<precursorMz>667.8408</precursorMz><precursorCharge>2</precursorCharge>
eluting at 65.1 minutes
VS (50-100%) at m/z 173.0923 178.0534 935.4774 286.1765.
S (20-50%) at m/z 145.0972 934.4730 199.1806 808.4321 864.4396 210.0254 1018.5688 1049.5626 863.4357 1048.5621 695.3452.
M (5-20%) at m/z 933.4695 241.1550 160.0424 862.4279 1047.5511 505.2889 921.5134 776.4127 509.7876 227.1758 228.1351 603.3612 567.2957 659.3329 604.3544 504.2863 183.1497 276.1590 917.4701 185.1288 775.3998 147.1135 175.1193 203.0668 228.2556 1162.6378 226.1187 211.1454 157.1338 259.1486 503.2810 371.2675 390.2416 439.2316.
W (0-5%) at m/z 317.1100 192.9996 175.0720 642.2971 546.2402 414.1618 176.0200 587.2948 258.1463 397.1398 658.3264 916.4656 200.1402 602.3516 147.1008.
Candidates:
#1 SDNPLLQQYTR (99%)
Mods: none
Elemental formula: C57H91N17O20
Explained intensity: 16%
Cleavages seen: 8 of 10
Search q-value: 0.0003
Order not fixed by the main ion series: S1-D2, Y9-T10
Marked peaks: 808.4321 [y6], 1018.5688 [y8], 695.3452 [y5], 921.5134 [y7], 509.7876 [y8²⁺], 567.2957 [y4], 659.3329 [prec-NH3²⁺], 175.1193 [y1], 203.0668 [b2], 439.2316 [y3], 317.1100 [b3], 175.0720 [a2], 414.1618 [b4], 397.1398 [b4-NH3]

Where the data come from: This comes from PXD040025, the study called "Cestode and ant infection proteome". Sample organism: Temnothorax nylanderi. Protein cleavage by trypsin. Mass spectrometer Q Exactive HF, fragmentation HCD.